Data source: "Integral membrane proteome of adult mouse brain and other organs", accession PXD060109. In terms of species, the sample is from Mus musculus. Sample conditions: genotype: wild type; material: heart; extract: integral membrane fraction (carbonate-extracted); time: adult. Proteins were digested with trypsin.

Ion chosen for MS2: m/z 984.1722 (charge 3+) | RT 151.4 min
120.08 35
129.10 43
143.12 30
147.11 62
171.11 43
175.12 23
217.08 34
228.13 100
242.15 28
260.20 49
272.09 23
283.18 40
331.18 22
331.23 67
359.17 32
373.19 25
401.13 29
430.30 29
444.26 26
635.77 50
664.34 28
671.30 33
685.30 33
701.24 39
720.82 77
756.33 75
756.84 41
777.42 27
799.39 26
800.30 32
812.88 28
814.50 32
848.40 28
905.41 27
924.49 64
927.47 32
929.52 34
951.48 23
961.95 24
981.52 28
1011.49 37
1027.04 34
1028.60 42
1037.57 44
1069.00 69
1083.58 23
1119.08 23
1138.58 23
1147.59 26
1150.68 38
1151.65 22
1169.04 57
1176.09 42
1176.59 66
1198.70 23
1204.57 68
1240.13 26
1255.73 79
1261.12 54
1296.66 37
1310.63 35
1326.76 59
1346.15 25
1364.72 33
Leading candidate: VAGMLQNFEGNAVAAIAGGLVDAEALVALK with a calcium ion in place of two protons (+37.947 Da) (unlocalised) (probable, 90%)
Protein: NADH-ubiquinone oxidoreductase 75 kDa subunit, mitochondrial (Ndufs1, Q91VD9)
Taxon: Mus musculus
Observed mass: 2949.495 Da
Explained peaks:
120.08 35 F immonium
129.10 43 y1-18
143.12 30 a2
147.11 62 y1
171.11 43 b2
175.12 23 unassigned
217.08 34 unassigned
228.13 100 b3
242.15 28 internal AVA
260.20 49 y2
272.09 23 unassigned
283.18 40 unassigned
331.18 22 a4
331.23 67 y3
359.17 32 b4
373.19 25 internal MLQ
401.13 29 unassigned
430.30 29 y4
444.26 26 unassigned
635.77 50 unassigned
664.34 28 unassigned
671.30 33 unassigned
685.30 33 unassigned
701.24 39 unassigned
720.82 77 unassigned
756.33 75 unassigned
756.84 41 unassigned
777.42 27 unassigned
799.39 26 unassigned
800.30 32 unassigned
812.88 28 unassigned
814.50 32 y8
848.40 28 unassigned
905.41 27 unassigned
924.49 64 unassigned
927.47 32 y28(3+)
929.52 34 y9
951.48 23 unassigned
961.95 24 unassigned
981.52 28 unassigned
1011.49 37 unassigned
1027.04 34 unassigned
1028.60 42 y10
1037.57 44 unassigned
1069.00 69 unassigned
1083.58 23 unassigned
1119.08 23 y23(2+)
1138.58 23 unassigned
1147.59 26 unassigned
1150.68 38 unassigned
1151.65 22 unassigned
1169.04 57 unassigned
1176.09 42 y24(2+)
1176.59 66 y24(2+)+i
1198.70 23 y12
1204.57 68 unassigned
1240.13 26 y25(2+)
1255.73 79 y13
1261.12 54 unassigned
1296.66 37 y26(2+)
1310.63 35 unassigned
1326.76 59 y14
1346.15 25 unassigned
1364.72 33 unassigned